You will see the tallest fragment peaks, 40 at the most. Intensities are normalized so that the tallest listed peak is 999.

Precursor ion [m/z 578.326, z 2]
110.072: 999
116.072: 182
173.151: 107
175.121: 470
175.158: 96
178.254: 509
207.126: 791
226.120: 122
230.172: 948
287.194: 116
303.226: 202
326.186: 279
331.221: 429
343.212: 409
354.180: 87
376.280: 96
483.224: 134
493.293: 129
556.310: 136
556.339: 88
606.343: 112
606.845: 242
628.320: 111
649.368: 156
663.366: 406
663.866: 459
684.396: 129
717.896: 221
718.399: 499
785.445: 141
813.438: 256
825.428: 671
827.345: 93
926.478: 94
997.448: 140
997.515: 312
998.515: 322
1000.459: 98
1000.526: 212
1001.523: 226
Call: [TMT6plex]-TPQQQ[Deamidated]PAR (near certain, 98%)
Chemical formula: C46[13C]4H83N14[15N]O16 | Calculated monoisotopic mass: 1154.6247 Da | Bond coverage: 5 of 7 | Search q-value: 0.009 | From protein: Primosome, DnaD subunit (Dhaf_2786, B8FX91) | Position in protein: 238-245 | Organism: Desulfitobacterium hafniense
Identified fragments:
110.072: 999 = n/a
116.072: 182 = n/a
173.151: 107 = n/a
175.121: 470 = y1
175.158: 96 = n/a
178.254: 509 = n/a
207.126: 791 = n/a
226.120: 122 = n/a
230.172: 948 = tag ion
287.194: 116 = n/a
303.226: 202 = a1
326.186: 279 = y3-NH3
331.221: 429 = b1
343.212: 409 = y3
354.180: 87 = internal PQQ
376.280: 96 = n/a
483.224: 134 = internal PQQQ[Deamidated]
493.293: 129 = n/a
556.310: 136 = n/a
556.339: 88 = b3
606.343: 112 = n/a
606.845: 242 = n/a
628.320: 111 = n/a
649.368: 156 = n/a
663.366: 406 = n/a
663.866: 459 = n/a
684.396: 129 = b4
717.896: 221 = n/a
718.399: 499 = n/a
785.445: 141 = a5
813.438: 256 = b5
825.428: 671 = y7
827.345: 93 = n/a
926.478: 94 = n/a
997.448: 140 = n/a
997.515: 312 = n/a
998.515: 322 = n/a
1000.459: 98 = n/a
1000.526: 212 = n/a
1001.523: 226 = n/a

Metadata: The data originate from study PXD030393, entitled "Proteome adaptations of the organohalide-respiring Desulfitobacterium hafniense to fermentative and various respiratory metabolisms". Species: Desulfitobacterium hafniense DCB-2. Sample conditions: strain: DCB-2; material: cells; extract: OFF-Gel peptide fraction; fraction: 07. enzyme=trypsin. Acquired on Orbitrap Fusion Lumos with HCD.